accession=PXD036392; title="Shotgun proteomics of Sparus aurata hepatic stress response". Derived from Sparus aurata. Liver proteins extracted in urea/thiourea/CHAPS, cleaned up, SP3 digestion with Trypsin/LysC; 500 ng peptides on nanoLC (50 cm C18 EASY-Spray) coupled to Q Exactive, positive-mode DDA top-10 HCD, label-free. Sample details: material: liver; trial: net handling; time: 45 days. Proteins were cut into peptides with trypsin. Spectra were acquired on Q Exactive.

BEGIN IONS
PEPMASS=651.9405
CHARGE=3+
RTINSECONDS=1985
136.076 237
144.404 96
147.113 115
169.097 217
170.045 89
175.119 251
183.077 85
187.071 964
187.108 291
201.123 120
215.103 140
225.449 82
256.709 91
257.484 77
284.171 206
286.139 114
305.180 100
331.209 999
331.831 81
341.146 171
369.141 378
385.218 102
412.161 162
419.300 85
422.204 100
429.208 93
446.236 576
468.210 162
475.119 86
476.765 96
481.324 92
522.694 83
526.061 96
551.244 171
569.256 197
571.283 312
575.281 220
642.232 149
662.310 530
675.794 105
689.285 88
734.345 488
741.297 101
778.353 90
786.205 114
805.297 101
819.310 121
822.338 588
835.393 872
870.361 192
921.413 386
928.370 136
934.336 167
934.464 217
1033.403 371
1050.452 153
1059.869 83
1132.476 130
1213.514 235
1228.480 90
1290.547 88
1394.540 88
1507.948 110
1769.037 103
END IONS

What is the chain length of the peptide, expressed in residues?
16 residues long.

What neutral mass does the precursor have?
It is 1952.800 Da, since (m/z − 1.00728) × 3 gives that value.

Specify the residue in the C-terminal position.
That is arginine (R).

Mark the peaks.
331.209 → y3
822.338 → y7
446.236 → y4
662.310 → y6
921.413 → y8
1033.403 → b8
187.108 → a2
175.119 → y1
136.076 → immonium Y
1213.514 → y10
575.281 → y5
870.361 → y14 2+
1050.452 → y9
215.103 → b2
1132.476 → b9
675.794 → y11 2+
741.297 → b6
429.208 → y4-NH3

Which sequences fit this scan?
VDC(cam)TQHYEVC(cam)SEN(deam)GVR (very strong)